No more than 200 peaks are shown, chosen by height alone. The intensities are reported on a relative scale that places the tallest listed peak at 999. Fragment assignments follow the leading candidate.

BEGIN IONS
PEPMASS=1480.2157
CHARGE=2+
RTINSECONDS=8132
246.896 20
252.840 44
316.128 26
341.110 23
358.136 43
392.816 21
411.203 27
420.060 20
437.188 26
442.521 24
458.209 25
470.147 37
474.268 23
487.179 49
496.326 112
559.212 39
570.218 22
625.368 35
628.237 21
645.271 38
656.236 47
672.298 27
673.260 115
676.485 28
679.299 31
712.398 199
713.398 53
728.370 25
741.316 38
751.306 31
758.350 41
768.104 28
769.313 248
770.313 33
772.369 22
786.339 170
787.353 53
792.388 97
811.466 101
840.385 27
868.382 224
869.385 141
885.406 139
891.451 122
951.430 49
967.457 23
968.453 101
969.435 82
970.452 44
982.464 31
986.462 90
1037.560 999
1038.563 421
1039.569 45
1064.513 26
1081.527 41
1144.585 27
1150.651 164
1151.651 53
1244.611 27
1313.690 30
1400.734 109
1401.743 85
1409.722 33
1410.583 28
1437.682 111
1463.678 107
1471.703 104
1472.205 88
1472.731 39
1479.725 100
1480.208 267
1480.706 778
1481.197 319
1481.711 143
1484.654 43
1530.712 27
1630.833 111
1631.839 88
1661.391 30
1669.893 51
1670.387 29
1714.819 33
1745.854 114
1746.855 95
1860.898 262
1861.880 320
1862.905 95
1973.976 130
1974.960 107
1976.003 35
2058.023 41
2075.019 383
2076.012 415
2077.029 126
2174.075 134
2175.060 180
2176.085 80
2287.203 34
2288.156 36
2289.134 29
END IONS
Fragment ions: [(496.326, "y4"), (625.368, "y5"), (712.398, "y6"), (811.466, "y7"), (1037.560, "y9"), (1150.651, "y10"), (1313.690, "y11"), (1400.734, "y12"), (1630.833, "y14"), (1745.854, "y15"), (1860.898, "y16"), (1973.976, "y17"), (2075.019, "y18"), (2174.075, "y19"), (2287.203, "y20"), (358.136, "b4"), (487.179, "b5"), (673.260, "b6"), (786.339, "b7"), (885.406, "b8"), (986.462, "b9"), (2058.023, "y18-NH3"), (341.110, "b4-NH3"), (470.147, "b5-NH3"), (656.236, "b6-NH3"), (769.313, "b7-NH3"), (868.382, "b8-NH3"), (968.453, "b9-H2O"), (969.435, "b9-NH3"), (1081.527, "b10-H2O"), (758.350, "a7"), (1471.703, "p-NH3++"), (1480.208, "p++"), (316.128, "int. EW"), (713.398, "y6 isotope"), (770.313, "b7-NH3 isotope"), (869.385, "b8-NH3 isotope"), (1038.563, "y9 isotope"), (1039.569, "y9 2nd isotope"), (1151.651, "y10 isotope"), (1401.743, "y12 isotope"), (1472.205, "p-NH3++ isotope"), (1480.706, "p++ isotope"), (1481.197, "p++ 2nd isotope"), (1481.711, "p++ 3rd isotope"), (1631.839, "y14 isotope"), (1746.855, "y15 isotope"), (2076.012, "y18 isotope"), (2077.029, "y18 2nd isotope"), (2175.060, "y19 isotope")]
Candidate sequences: {"NAGDEWLVTIDDTESYIPEVSEHLVK": "very high, 99%"}
Mods: none
Formula: C131H199N31O47
Calculated mass: 2958.4135 Da
Explained intensity: 76%
Protein match: Major vault protein (NEMVEDRAFT_v1g238247, A7RH80)
Position in protein: 256-281
Organism: Nematostella vectensis
Measured neutral mass: 2958.417 Da
Stretches of unproven order: N1-D4, T13-E14, P18-E19, H23-K26

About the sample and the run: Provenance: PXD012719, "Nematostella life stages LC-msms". Sample: Nematostella vectensis. Enzyme used for proteolysis: trypsin. Fragmentation: HCD; instrument: Q Exactive.